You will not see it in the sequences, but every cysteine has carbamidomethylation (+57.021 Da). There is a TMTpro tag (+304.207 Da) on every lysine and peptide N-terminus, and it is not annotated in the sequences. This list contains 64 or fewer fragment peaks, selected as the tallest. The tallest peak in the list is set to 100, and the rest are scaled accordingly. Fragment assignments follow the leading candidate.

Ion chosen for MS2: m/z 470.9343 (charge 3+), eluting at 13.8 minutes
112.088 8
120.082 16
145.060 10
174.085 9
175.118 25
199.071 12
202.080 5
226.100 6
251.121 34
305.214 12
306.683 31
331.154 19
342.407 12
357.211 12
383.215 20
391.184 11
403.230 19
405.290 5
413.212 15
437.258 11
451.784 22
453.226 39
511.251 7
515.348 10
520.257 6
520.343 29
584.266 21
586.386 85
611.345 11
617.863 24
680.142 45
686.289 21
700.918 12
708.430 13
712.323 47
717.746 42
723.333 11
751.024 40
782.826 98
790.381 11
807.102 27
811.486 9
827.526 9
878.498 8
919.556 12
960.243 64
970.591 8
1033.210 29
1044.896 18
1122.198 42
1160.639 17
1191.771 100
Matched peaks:
- y1, 175.118
- y3, 453.226
- y4, 584.266
- y5, 712.323
- y6^2, 413.212
- b2, 515.348
- b3, 586.386
- b5, 827.526
- LQMF internal, 520.257
- immonium R-17, 112.088
- immonium F, 120.082
- cleaved tag, 305.214
Top candidate: LPALQMFMR
Confidence in the match: almost certain
Modifications: only the fixed ones
Molecular formula: C58[13C]7H108N14[15N]2O14S2
Calculated mass: 1409.7848 Da
Precursor mass error: -2.6 ppm
Matched intensity: 24%
Bond coverage: 6 of 8
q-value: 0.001
Protein's organism: Homo sapiens
Measured neutral mass: 1409.781 Da

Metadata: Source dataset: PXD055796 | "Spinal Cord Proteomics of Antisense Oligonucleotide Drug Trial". The sample is from Homo sapiens. Sample details: run type: fraction series; material: spinal cord tissue; extract: high-pH reversed-phase peptide fraction; fraction: 54. enzyme=trypsin. The peptide ions were fragmented by HCD; the mass spectrometer was Orbitrap Astral.